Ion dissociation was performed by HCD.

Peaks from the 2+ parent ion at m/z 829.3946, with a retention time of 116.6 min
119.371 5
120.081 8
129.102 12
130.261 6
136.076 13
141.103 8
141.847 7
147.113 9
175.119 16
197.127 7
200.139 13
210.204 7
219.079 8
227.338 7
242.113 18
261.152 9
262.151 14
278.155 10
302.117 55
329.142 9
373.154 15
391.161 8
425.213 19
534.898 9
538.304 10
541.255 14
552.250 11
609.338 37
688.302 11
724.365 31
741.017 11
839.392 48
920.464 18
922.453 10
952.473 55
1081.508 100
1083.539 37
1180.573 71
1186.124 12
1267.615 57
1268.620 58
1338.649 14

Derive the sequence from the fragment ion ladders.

Precursor m/z 829.3946, charge 2+, neutral mass 1656.775 Da.

y ladder as read from the C-terminus, with water plus a proton (19.018) as the base:
y1 175.119: +156.101 = R
y2 262.151: +87.032 = S
y3 425.213: +163.062 = Y
y4 538.304: +113.091 = L/I
y5 609.338: +71.034 = A
y6 724.365: +115.027 = D
y7 839.392: +115.027 = D
y8 952.473: +113.081 = L/I
y9 1081.508: +129.035 = E
y10 1180.573: +99.065 = V
y11 1267.615: +87.042 = S
y12 1338.649: +71.034 = A
From the final y ion to the full peptide (MH+): 319.13 = an open gap

The b-ion series, read from the N-terminus, with a start of 1.007 (one proton):
b2 219.079: +218.072 = possibly A + M(+15.99), or M + S
b4 391.161: +172.082 = possibly A + T

Given the precursor mass, the b ion at 219.079 and the y ion at 1338.649 break bonds that are 101.06 apart: T

These steps get as far as [gap 218.072]TASVELDDALYSR, leaving the gaps open. I and L are not distinguished.

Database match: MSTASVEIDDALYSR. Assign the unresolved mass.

218.072 = MS (calculated 218.073)
Its calculated mass is 1656.767 Da, and the precursor gives 1656.775.

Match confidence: 0.99
Peak identities:
ion	m/z
imm Y	136.08
y1	175.12
b2	219.08
y2	262.15
b3-H2O	302.12
b4-H2O	373.15
b4	391.16
y3	425.21
y4	538.30
y9^2+	541.26
y5	609.34
b7-H2O	688.30
y6	724.37
y7	839.39
y8	952.47
y9	1081.51
y10	1180.57
y11	1267.62
y11 M+1	1268.62
y12	1338.65